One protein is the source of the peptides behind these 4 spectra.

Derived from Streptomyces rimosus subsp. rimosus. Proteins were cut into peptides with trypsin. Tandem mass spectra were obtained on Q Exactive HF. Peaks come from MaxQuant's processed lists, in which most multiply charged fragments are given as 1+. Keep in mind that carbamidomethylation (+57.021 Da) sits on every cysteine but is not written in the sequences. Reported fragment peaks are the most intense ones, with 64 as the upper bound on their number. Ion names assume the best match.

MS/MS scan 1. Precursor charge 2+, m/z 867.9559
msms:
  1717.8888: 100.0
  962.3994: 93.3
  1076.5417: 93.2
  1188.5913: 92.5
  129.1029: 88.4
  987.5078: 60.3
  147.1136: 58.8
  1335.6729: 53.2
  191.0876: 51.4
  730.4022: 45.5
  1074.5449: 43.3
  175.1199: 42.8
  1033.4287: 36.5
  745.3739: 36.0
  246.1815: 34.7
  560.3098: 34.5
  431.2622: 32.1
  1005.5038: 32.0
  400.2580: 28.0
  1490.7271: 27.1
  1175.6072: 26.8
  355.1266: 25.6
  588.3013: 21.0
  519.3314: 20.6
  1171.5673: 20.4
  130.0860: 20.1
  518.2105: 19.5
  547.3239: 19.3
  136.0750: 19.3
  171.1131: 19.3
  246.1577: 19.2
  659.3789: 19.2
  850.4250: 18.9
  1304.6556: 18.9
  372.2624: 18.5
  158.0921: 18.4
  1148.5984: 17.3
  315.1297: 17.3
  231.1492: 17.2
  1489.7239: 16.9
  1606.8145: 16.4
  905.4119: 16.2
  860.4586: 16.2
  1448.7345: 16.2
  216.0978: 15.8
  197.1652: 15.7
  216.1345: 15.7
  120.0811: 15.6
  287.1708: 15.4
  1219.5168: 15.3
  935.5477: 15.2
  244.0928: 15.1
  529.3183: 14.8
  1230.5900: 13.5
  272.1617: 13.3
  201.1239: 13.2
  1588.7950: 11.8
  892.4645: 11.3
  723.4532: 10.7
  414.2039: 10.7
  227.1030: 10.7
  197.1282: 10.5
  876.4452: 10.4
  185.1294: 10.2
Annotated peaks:
  147.11 y1
  246.18 y2
  431.26 y4
  560.31 y5
  659.38 y6
  730.40 y7
  987.51 y10
  1074.54 y11
  1188.59 y12
  1335.67 y13
  1448.73 y14
  1606.81 y16
  216.13 b2
  287.17 b3
  400.26 b4
  547.32 b5
  876.45 b9
  1005.50 b10
  1076.54 b11
  1175.61 b12
  588.30 b12++
  1304.66 b13
  1489.72 b15
  745.37 b15++
  1588.80 b16
  129.10 y1-H2O
  130.09 y1-NH3
  1171.57 y12-NH3
  529.32 b5-H2O
  372.26 a4
  519.33 a5
  171.11 internal AV
  185.13 internal AL
  216.10 internal SGA
  244.09 internal EN
  272.16 internal SAL
  315.13 internal ENA
  120.08 F immonium
  1490.73 b15 M+1
Best match: KSALFNSGAEAVENAVK
Posterior probability: 0.99

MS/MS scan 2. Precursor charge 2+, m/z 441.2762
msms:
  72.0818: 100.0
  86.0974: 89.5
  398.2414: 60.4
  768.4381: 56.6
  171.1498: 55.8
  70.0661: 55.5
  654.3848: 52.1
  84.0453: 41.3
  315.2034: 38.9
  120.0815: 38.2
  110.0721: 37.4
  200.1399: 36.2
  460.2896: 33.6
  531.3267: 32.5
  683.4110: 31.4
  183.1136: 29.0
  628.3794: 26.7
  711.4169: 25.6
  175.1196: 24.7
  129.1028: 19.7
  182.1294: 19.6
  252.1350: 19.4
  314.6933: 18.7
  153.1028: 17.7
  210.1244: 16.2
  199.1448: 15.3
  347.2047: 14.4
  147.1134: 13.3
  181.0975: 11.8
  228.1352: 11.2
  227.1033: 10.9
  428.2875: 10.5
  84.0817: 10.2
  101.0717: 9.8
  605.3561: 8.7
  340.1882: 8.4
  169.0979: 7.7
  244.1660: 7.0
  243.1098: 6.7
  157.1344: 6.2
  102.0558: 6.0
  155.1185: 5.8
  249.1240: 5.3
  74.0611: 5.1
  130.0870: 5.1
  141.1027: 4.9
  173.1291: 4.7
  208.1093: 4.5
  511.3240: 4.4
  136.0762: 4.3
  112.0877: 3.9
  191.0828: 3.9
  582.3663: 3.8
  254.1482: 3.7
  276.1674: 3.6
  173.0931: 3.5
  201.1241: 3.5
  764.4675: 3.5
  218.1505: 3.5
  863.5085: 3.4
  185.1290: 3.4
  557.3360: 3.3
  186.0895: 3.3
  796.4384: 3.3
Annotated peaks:
  147.11 y1
  244.17 y2
  398.24 y4
  511.32 y5
  582.37 y6
  683.41 y7
  199.14 b2
  129.10 y1-H2O
  130.09 y1-NH3
  764.47 y8-H2O
  171.15 a2
  252.14 internal PGP
  70.07 P immonium
  72.08 V immonium
  74.06 T immonium
  84.08 K-NH3 immonium
  86.10 L/I immonium
Best match: VVTAIPGPK
Posterior probability: 0.99

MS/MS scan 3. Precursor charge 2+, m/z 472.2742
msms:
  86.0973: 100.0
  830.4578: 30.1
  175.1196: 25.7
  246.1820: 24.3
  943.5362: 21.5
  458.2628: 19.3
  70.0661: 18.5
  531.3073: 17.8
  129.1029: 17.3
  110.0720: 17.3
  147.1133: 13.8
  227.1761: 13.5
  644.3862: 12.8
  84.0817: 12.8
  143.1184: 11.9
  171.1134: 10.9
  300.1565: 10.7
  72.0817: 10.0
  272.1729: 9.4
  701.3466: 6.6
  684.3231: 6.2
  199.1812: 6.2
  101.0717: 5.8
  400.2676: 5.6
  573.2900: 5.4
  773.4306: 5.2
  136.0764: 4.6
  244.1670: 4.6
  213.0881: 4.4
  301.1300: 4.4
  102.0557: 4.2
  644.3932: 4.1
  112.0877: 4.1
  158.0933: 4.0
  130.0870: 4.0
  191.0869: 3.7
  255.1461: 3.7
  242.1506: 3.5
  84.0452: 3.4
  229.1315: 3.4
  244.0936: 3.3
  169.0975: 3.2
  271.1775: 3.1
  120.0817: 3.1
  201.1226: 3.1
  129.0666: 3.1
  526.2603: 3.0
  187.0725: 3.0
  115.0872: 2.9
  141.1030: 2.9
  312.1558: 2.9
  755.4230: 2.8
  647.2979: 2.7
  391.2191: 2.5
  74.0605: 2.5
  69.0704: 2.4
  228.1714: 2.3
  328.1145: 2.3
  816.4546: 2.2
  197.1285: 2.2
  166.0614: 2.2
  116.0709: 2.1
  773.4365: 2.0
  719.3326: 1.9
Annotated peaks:
  175.12 y1
  272.17 y2
  400.27 y3
  531.31 y4
  644.39 y5
  773.44 y6
  830.46 y7
  171.11 b2
  300.16 b3
  158.09 y1-NH3
  255.15 y2-NH3
  755.42 y6-H2O
  143.12 a2
  943.54 parent
  187.07 internal GE
  70.07 P immonium
  84.05 E-H2O immonium
  84.08 K-NH3 immonium
  86.10 L/I immonium
  102.06 E immonium
  112.09 R-NH3 immonium
Best match: IGEIMKPR
Posterior probability: 0.99

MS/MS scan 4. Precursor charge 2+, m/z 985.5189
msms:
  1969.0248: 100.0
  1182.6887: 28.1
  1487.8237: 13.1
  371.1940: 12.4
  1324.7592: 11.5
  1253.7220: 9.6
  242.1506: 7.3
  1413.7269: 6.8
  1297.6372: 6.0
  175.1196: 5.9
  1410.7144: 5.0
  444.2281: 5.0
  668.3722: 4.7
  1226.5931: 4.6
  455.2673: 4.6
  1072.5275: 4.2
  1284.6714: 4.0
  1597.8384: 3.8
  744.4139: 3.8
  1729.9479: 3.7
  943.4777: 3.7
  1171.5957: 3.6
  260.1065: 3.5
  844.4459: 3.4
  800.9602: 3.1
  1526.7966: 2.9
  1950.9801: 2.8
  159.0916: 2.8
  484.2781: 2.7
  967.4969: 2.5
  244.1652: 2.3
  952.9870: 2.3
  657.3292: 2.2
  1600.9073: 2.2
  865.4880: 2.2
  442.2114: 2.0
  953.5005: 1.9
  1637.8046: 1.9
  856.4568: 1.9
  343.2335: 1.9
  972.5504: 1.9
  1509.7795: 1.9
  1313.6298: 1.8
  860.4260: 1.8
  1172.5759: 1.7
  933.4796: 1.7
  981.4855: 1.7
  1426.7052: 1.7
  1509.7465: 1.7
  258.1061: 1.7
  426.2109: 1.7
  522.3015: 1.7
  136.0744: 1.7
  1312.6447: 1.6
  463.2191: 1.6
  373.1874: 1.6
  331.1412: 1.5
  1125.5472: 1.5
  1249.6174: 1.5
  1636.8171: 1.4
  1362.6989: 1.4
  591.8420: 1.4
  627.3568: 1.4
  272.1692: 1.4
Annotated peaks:
  244.17 y2
  455.27 y4
  856.46 y8
  943.48 y9
  1072.53 y10
  1284.67 y12
  1413.73 y13
  1526.80 y14
  1597.84 y15
  260.11 b3
  373.19 b4
  444.23 b5
  1171.60 b12
  1509.78 y14-NH3
  426.21 b5-H2O
Best match: GAMIAIEIVESGSKEPNPK
Posterior probability: 0.99

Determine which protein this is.
(S)-3-amino-2-methylpropionate transaminase (gabT, A0ABY3YZA6).

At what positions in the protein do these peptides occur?
VVTAIPGPK (16-24), KSALFNSGAEAVENAVK (125-141), IGEIMKPR (353-360), GAMIAIEIVESGSKEPNPK (378-396).

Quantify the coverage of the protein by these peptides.
53 of 449 residues; coverage 12%.